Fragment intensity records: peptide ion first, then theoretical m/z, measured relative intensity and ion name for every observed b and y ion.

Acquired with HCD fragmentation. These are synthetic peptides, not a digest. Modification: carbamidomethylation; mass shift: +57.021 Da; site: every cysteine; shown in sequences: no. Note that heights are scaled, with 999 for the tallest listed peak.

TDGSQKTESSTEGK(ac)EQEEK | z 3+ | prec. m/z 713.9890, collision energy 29
147.113 140 y1
217.082 360 b2
274.103 50 b3
276.155 140 y2
405.198 110 y3
445.217 50 y7++
467.709 40 b9++
489.194 50 b5
533.257 210 y4
560.262 30 y9++
662.299 380 y5
718.337 130 b7
826.386 40 y14++
832.405 130 y6
847.379 130 b8
889.426 999 y7
890.416 210 y15++
934.411 140 b9
962.443 410 y17++
1018.469 340 y8
1019.956 120 y18++
1021.443 40 b10
1119.516 180 y9
1122.491 40 b11
1206.548 40 y10
1293.580 100 y11
1523.671 40 y13

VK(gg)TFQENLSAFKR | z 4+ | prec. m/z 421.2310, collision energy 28
171.610 20 b2++
175.119 170 y1
222.134 50 b3++
225.645 30 y3++
261.163 40 y4++
295.668 30 b4++
303.214 80 y2
304.679 240 y5++
342.214 170 b2
361.221 220 y6++
364.865 20 y9+++
413.888 20 y10+++
418.243 310 y7++
424.219 30 b6++
443.261 250 b3
450.282 260 y3
482.764 490 y8++
503.268 20 b12+++
521.319 410 y4
528.283 40 y12+++
537.783 350 b8++
546.793 240 y9++
590.330 210 b4
608.352 999 y5
620.328 110 y10++
670.852 100 y11++
718.388 60 b5
721.436 200 y6
835.478 140 y7
847.431 30 b6
964.521 50 y8

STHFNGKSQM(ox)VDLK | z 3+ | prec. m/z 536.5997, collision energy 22
147.113 64 y1
189.087 42 b2
260.197 574 y2
326.146 85 b3
418.713 21 y7++
473.214 42 b4
568.292 64 y10++
641.827 191 y11++
674.801 999 b12++
731.343 42 b13++

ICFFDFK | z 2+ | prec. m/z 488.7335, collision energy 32
147.113 240 y1
274.122 380 b2
294.181 999 y2
409.208 340 y3
421.190 40 b3
432.191 40 y6++
556.277 360 y4
703.345 749 y5
863.376 869 y6